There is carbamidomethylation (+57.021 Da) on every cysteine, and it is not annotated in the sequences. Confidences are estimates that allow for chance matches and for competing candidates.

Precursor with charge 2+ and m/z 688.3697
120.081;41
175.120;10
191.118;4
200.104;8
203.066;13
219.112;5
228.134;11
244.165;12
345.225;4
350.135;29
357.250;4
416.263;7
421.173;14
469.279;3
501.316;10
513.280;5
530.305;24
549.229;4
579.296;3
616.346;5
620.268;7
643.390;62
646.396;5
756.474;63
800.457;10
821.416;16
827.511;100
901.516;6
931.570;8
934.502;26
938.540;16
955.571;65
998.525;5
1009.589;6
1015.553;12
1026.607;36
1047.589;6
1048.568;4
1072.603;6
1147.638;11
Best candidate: SDFAQAILNAGLR
Confidence: 0.99
Formula: C60H98N18O19
Mass error: -0.5 ppm
Explained intensity: 78%
Bonds covered: 10 of 12
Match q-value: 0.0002
Protein: Pyruvate carboxylase (LOC113503833, A0A7E5WM26)
Species: Trichoplusia ni
Neutral mass: 1374.725 Da
Residues whose order the peaks leave open: S1-D2, G11-L12
Peaks accounted for:
ion	m/z
imm F	120.08
y1	175.12
internal-FA-CO	191.12
internal-AQ	200.10
b2	203.07
internal-FA	219.11
internal-LN	228.13
y3	345.23
b3	350.14
y4	416.26
b4	421.17
y5-NH3	513.28
y5	530.31
b5	549.23
b6	620.27
y6	643.39
y7	756.47
y8	827.51
y9-NH3	938.54
y9	955.57
y10-NH3	1009.59
y10	1026.61

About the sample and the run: The study's record names Spodoptera frugiperda and Trichoplusia ni. Experimental condition: strain: High Five; material: cells; extract: tryptic peptides, high pH reversed-phase prefractionated; method: MaxQuant Andromeda peak list, HCD FTMS. Enzymatic digestion was performed using trypsin. Fragment peaks have been charge-reduced to 1+ wherever their charge could be determined.